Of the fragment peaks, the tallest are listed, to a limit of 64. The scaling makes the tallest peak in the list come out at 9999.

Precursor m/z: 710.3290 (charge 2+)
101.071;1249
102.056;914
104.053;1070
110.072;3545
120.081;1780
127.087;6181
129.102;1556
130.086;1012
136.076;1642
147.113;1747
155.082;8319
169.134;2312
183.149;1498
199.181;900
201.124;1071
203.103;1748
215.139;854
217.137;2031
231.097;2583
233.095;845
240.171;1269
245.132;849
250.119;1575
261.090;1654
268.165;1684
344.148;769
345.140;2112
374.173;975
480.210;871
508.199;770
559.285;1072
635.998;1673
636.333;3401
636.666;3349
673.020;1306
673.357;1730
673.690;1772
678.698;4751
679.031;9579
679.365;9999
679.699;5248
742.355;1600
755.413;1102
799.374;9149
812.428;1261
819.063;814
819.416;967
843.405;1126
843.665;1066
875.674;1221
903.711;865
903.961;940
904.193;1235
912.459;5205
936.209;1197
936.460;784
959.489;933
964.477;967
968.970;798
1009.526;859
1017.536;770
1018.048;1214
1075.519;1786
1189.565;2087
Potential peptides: {"TENYLGGEYFAR": 0.90}
Matched intensity: 24%
Bonds covered: 5 of 11
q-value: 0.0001
Species: Mus musculus
Precursor neutral mass: 1418.643 Da
Peaks accounted for:
y6 742.355
y7 +G 799.374
y8 +L 912.459
y9 +Y 1075.519
y10 +N 1189.565
b2 +TE 231.097
b3 +N 345.140
b4 +Y 508.199
a2 203.103
a4 480.210
imm. E 102.056
imm. F 120.081
imm. Y 136.076

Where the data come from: Source organism: Mus musculus. Recorded for this sample: strain: C57BL/10J; extract: SDS lysate, MED FASP LysC and trypsin digest. Enzyme: trypsin. These are HCD spectra acquired on Q Exactive HF.